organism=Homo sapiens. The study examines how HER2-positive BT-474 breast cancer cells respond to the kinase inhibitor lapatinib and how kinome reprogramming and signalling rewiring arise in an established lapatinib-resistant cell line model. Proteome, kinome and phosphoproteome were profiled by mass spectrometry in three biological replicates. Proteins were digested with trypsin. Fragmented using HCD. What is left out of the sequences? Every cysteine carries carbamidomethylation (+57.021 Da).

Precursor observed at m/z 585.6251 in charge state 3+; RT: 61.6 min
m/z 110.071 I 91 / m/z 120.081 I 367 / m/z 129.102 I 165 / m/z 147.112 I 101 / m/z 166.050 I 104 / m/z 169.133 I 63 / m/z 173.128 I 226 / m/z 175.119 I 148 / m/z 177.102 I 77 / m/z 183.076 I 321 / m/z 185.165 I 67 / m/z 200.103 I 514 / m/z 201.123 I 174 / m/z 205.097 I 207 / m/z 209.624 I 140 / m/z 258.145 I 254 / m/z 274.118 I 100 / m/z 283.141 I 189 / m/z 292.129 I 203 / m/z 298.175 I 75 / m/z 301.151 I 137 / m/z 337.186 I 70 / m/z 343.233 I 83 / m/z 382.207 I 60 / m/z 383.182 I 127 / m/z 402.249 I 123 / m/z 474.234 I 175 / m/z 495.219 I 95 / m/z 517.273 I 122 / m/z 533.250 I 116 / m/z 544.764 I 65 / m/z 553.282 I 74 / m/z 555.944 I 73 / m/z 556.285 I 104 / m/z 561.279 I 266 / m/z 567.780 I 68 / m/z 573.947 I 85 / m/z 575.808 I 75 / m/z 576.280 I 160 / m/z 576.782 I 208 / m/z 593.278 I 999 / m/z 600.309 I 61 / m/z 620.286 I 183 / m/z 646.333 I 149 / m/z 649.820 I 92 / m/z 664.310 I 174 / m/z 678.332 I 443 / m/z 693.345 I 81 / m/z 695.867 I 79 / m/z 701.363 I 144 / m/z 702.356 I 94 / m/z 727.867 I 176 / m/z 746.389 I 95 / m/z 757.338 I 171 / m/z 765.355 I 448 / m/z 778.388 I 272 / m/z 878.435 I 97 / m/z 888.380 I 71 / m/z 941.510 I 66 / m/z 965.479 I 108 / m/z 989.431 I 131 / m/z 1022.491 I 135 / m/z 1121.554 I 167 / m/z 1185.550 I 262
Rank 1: AQTVGLPVTMHSPNM[+15.9949]R
Estimated confidence: high
PTMs: oxidation on M15
Formula: C73H123N23O23S2
Monoisotopic mass: 1753.8604 Da
Explained intensity: 58%
Source protein: Serine/threonine-protein kinase SIK2 (SIK2, Q9H0K1)
Residues: 368-383
Organism: Homo sapiens
Residues the ladder does not order: A1-Q2, P7-V8, P13-M15
Explained peaks: 593.278 [y_10²⁺]; 200.103 [b_2]; 678.332 [y_12²⁺]; 183.076 [b_2-NH3]; 778.388 [y_14²⁺]; 561.279 [y_10-CH4SO²⁺]; 1185.550 [y_10]; 258.145 [int TVG]; 173.128 [int TV-CO]; 283.141 [b_3-H2O]; 620.286 [y_5]; 727.867 [y_13²⁺]; 201.123 [int TV]; 757.338 [y_6]; 1121.554 [y_10-CH4SO]; 646.333 [y_12-CH4SO²⁺]; 175.119 [y_1]; 301.151 [b_3]; 989.431 [y_8]; 533.250 [y_4]; 556.285 [y_5-CH4SO]; 495.219 [y_8²⁺]; 746.389 [y_14-CH4SO²⁺]; 649.820 [y_11²⁺]; 110.071 [Imm-H]; 693.345 [y_6-CH4SO]; 695.867 [y_13-CH4SO²⁺]; 298.175 [int PVT]; 888.380 [y_7]; 382.207 [b_4-H2O]
Probably mixed in: FGSLTM[+15.9949]DGGLR [z=2] - 205.097 [b_2]; 292.129 [b_3]; 402.249 [y_4]; 517.273 [y_5]; 664.310 [y_6]; 765.355 [y_7]; 878.435 [y_8]; 965.479 [y_9]; 1022.491 [y_10]